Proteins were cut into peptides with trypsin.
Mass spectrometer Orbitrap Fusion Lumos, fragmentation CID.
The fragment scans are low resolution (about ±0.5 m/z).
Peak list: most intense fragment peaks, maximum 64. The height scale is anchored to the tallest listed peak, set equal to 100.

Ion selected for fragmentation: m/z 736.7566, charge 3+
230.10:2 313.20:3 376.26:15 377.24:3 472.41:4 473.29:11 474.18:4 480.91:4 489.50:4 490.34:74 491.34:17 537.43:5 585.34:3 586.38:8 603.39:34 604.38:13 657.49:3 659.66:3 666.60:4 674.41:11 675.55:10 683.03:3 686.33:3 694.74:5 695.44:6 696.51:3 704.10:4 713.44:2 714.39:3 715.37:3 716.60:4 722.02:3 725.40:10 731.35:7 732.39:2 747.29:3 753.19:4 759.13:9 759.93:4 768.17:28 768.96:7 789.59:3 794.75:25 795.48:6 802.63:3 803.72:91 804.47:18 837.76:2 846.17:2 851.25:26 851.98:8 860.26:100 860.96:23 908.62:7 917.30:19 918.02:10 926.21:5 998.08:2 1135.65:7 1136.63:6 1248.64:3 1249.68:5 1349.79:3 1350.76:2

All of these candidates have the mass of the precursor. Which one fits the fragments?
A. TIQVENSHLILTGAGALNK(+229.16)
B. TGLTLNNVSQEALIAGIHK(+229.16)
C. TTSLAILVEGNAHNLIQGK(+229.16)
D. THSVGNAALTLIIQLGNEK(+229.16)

A. Counting the matched b and y ions gives 17 for A, 6 for B, 5 for C and 6 for D.

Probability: 99%
Ions assigned: y1 (376.26); y2 (490.34); y3 (603.39); y4 (674.41); y5 (731.35); y6 (802.63); y8^2+ (480.91); y9^2+ (537.43); b10 (1135.65); b11 (1248.64); b12 (1349.79); b13^2+ (704.10); b15^2+ (768.17); b16^2+ (803.72); b17^2+ (860.26); b18^2+ (917.30); y2-NH3 (473.29); y3-NH3 (586.38); y5-H2O (713.44); y5-NH3 (714.39); b15-H2O^2+ (759.13); b17-H2O^2+ (851.25); b16-H2O^2+ or b16-NH3^2+ (794.75); y1 isotope (377.24); y2-NH3 isotope (474.18); y2 isotope (491.34); y3 isotope (604.38); y5 isotope (732.39); b10 isotope (1136.63); b12 isotope (1350.76)